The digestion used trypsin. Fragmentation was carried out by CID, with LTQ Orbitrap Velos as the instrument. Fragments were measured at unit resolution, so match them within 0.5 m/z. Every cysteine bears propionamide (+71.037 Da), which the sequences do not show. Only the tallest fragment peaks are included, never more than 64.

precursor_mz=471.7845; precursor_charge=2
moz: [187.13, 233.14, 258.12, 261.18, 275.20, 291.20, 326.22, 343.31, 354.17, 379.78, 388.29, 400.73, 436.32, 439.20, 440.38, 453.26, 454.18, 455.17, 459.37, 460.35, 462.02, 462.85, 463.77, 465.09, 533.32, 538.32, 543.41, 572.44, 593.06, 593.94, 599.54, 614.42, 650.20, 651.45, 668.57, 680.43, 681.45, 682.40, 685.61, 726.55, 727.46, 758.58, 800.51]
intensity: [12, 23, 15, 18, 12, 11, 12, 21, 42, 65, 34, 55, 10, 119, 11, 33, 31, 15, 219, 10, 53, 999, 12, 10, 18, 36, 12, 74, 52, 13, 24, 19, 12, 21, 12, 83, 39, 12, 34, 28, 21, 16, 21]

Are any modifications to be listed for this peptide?
None to report.

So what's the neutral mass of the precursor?
Neutral mass: 941.554 Da; formula: (m/z − 1.00728) × 2.

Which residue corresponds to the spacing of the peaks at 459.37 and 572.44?
The spacing of 113.07 matches leucine or isoleucine (L/I), whose residue mass is 113.08.

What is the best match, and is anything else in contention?
QEIIALQK 0.98

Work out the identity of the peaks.
y3 at 388.29, y4 at 459.37, y5 at 572.44, y6 at 685.61, b3-17 at 354.17, b5-17 at 538.32, b6-17 at 651.45, precursor-18^2 at 462.85, y4 isotope at 460.35

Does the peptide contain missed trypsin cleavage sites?
None.

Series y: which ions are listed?
y3, y4, y5 and y6.

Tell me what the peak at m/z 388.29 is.
m/z 388.29 = y3; the last 3 residues (LQK), charge 1+.